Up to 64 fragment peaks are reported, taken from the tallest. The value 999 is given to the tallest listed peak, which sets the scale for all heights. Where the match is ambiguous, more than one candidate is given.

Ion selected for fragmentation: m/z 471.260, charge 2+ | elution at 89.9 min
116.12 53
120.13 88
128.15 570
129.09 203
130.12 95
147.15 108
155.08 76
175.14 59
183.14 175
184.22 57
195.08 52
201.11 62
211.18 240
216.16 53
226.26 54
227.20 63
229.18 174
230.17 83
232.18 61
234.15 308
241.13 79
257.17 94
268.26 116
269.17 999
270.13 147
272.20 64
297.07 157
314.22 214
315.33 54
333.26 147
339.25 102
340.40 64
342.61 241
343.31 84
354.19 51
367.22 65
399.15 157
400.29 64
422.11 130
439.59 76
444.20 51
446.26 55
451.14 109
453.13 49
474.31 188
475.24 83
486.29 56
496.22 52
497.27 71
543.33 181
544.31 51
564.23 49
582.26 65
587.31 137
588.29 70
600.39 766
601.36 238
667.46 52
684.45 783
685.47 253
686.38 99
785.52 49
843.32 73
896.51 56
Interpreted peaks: y1 +K (147.15); y2 +S (234.15); y3 +V (333.26); y4 +L (446.26); y5 +P (543.33); y5^2 (272.20); y6 +G (600.39); b3 +C[Nethylmaleimide]LG (399.15); b4 +P (496.22); y2-H2O (216.16); a1 (201.11); a2 (314.22); y5 M+1 (544.31); y6 M+1 (601.36)
Likeliest peptide: C[Nethylmaleimide]LGPLVSK
Certainty: 0.99
Other possibilities: none
Molecular formula: C42H72N10O12S | Backbone bonds with an ion: 6 of 7 | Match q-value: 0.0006

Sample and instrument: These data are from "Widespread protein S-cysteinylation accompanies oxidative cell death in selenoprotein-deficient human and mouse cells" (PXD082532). The study's record names Homo sapiens and Mus musculus. Conditions of this sample: extract: in-gel tryptic digest. enzyme=trypsin. Note that the data were acquired on Orbitrap Fusion Lumos with HCD fragmentation. Fragment tolerance: 0.5 m/z.